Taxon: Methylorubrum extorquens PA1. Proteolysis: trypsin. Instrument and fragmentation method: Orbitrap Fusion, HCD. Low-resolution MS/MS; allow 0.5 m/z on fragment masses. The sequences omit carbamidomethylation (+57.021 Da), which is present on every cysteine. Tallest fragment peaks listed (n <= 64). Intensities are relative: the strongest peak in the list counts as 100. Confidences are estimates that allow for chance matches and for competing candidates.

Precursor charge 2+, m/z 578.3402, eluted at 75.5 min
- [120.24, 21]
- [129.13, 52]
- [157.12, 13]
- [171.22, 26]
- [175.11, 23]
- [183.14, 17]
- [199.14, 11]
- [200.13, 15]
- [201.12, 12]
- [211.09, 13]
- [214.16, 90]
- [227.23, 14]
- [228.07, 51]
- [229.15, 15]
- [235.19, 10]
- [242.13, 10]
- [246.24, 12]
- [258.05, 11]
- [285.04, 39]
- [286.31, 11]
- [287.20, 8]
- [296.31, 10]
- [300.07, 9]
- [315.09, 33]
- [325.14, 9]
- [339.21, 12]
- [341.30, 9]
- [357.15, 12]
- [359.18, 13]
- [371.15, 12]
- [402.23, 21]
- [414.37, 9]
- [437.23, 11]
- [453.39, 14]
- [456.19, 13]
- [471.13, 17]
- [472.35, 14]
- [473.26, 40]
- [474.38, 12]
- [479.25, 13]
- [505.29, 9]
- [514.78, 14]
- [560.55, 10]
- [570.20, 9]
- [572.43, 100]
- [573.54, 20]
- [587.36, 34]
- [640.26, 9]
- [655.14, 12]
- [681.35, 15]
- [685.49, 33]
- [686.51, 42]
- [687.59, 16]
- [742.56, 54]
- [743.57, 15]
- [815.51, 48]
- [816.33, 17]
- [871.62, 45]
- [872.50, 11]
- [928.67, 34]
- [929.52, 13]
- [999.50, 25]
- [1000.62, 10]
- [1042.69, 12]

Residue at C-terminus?
R, arginine.

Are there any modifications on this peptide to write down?
Modifications to report: none.

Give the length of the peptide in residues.
It has 10 residues.

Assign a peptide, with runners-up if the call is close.
INLEVDLLAR [very strong, 99%]

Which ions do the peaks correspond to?
228.07  b2
815.51  y7
686.51  y6
587.36  y5
928.67  y8
175.11  y1
816.33  y7 13C
687.59  y6 13C
200.13  a2
453.39  b4-NH3
157.12  y1-H2O
211.09  b2-NH3
929.52  y8 13C
359.18  y3
246.24  y2
1042.69  y9
341.30  b3 or y3-H2O

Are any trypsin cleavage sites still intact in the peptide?
No site was missed.

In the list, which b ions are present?
b2.

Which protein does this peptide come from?
Riboflavin synthase (ribE, A0A1P8QSA8), residues 189 to 198; it is shared, with other genes numbering 1.